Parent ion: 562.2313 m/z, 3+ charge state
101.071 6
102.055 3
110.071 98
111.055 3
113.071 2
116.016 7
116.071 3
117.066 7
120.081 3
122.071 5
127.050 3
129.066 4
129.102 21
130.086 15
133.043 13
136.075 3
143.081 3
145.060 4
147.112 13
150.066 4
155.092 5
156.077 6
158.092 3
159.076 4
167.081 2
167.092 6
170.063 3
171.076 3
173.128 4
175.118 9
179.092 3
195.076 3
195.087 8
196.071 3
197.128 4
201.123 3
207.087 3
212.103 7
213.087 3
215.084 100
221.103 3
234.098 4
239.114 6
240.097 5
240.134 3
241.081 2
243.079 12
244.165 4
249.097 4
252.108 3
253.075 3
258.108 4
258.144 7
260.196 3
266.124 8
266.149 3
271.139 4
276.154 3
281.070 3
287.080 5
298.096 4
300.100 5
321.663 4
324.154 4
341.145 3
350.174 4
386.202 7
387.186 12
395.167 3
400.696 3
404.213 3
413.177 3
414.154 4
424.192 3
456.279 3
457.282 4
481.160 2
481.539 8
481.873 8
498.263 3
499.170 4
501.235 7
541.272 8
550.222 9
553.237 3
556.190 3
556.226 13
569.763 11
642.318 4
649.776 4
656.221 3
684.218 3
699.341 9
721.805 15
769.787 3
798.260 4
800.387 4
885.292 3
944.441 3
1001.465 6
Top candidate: C(+39.99)VGSC(+57.02)HGGSTGTHQEK
Posterior probability: 0.75
Annotated peaks: y1 +K (147.112) | y2 +E (276.154) | y3 +Q (404.213) | y4 +H (541.272) | y4++ (271.139) | y5 +T (642.318) | y5++ (321.663) | y6 +G (699.341) | y6++ (350.174) | y7 +T (800.387) | y7++ (400.696) | y9 +GS (944.441) | y10 +G (1001.465) | y10++ (501.235) | y11++ +H (569.763) | y12++ +C(+57.02) (649.776) | y14++ +GS (721.805) | y14+++ (481.539) | b2 +C(+39.99)V (243.079) | b3 +G (300.100) | b6 +SC(+57.02)H (684.218) | b8 +GG (798.260) | b9 +S (885.292) | b15++ (769.787) | y1-H2O (129.102) | y1-NH3 (130.086) | y2-H2O (258.144) | y3-H2O (386.202) | y3-NH3 (387.186) | a1 (116.016) | a2 (215.084) | a6 (656.221) | p-H2O+++ (556.226) | internal GS-CO (117.066) | internal GS-H2O (127.050) | internal GS (145.060) | internal TG (159.076) | internal HG-CO (167.092) | internal HG (195.087) | internal TH-H2O (221.103) | internal TH (239.114) | internal QE-H2O (240.097) | internal HGG (252.108) | internal QE (258.108) | internal HQ (266.124) | internal C(+57.02)H (298.096) | internal HQE (395.167) | internal GTHQ (424.192) | Imm-Q (101.071) | Imm-E (102.055) | Imm-H (110.071) | Imm-C(cam) (133.043) | y14+++ isotope (481.873)

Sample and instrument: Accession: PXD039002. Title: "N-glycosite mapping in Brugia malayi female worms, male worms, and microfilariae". Organism of origin: Brugia malayi. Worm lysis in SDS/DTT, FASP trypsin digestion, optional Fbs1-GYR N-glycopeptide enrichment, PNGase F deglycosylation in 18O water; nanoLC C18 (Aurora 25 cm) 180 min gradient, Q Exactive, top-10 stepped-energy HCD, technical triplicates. Sample conditions: material: microfilariae; time: microfilariae; treatment: PNGase F deglycosylation in 18O water; extract: total tryptic peptides (no enrichment). The protease here was trypsin. The measurements used Q Exactive as the mass spectrometer and HCD for fragmentation.